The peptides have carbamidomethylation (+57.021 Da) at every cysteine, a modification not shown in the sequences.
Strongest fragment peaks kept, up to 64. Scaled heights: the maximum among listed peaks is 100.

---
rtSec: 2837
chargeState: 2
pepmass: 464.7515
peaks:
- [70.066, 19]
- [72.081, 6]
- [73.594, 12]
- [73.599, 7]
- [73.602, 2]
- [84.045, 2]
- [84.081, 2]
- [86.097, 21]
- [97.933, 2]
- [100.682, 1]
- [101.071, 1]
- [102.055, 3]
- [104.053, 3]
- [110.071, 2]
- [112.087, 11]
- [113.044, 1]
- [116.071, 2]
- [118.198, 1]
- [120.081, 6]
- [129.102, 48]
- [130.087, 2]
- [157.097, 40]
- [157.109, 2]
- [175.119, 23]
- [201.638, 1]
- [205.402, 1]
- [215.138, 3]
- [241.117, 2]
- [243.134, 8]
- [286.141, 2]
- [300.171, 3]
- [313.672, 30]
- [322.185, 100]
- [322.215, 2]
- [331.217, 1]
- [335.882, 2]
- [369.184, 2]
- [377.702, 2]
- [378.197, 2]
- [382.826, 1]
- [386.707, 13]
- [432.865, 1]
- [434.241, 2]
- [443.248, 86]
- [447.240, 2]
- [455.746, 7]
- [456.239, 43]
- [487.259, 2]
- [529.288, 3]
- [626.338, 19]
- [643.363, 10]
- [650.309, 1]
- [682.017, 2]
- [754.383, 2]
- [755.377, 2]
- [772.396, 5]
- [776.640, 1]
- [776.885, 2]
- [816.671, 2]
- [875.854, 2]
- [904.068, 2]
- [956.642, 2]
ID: GVEAHLFR
Match confidence: 70%
Other possibilities: none close
Precursor neutral mass: 927.488 Da
Ions assigned: {"immonium V": 72.081, "immonium E-H2O": 84.045, "immonium L/I": 86.097, "immonium E": 102.055, "immonium H": 110.071, "immonium R-NH3": 112.087, "immonium F": 120.081, "a2": 129.102, "b2": 157.097, "y1-H2O": 157.109, "y1": 175.119, "b3": 286.141, "y5-NH3++": 313.672, "y2": 322.185, "b7++": 377.702, "y6-NH3++": 378.197, "y6++": 386.707, "p-H2O++": 455.746, "p-NH3++": 456.239, "y5-NH3": 626.338, "y5": 643.363, "b7": 754.383, "y6-NH3": 755.377, "y6": 772.396}

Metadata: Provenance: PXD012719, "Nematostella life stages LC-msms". organism=Nematostella vectensis. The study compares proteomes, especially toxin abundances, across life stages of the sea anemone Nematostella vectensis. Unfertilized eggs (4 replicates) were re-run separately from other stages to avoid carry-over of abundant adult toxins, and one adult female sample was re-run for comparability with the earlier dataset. Cleaved with trypsin. Acquisition details: instrument Q Exactive, fragmentation HCD.